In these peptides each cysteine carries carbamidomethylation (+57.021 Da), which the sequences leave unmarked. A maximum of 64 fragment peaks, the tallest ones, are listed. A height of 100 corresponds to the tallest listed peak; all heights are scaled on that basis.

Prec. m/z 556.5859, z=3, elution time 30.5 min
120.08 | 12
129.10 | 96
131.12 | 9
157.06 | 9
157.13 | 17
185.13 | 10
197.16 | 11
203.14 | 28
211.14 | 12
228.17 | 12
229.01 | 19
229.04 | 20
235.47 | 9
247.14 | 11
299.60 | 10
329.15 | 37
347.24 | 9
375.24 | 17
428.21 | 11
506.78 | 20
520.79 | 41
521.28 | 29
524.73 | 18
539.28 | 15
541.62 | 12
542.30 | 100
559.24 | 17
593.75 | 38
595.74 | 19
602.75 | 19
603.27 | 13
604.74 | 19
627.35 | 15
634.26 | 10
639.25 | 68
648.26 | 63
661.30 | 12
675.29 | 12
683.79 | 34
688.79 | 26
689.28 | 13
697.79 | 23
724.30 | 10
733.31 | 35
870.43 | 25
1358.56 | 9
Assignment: KRQDDCTGSCSVALA
Assignment confidence: 90%
Mods: only the fixed ones
Elemental formula: C64H110N22O26S2
Precursor error: -2.7 ppm
Matched intensity: 31%
Bonds covered: 5 of 14
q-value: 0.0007
From protein: Ankyrin-2 (ANK2, Q01484)
Location: 2322-2336
Species: Homo sapiens
Ion assignments: 203.14 (y2) | 524.73 (b9²⁺) | 604.74 (b10²⁺) | 648.26 (b11²⁺) | 697.79 (b12²⁺) | 733.31 (b13²⁺) | 185.13 (y2-H2O) | 595.74 (b10-H2O²⁺) | 639.25 (b11-H2O²⁺) | 688.79 (b12-H2O²⁺) | 689.28 (b12-NH3²⁺) | 724.30 (b13-H2O²⁺)

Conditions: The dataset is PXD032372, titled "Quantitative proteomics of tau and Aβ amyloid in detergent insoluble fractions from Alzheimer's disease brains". Organism of origin: Homo sapiens. enzyme=Lys-N. Fragmentation by HCD; spectra measured on Orbitrap Eclipse.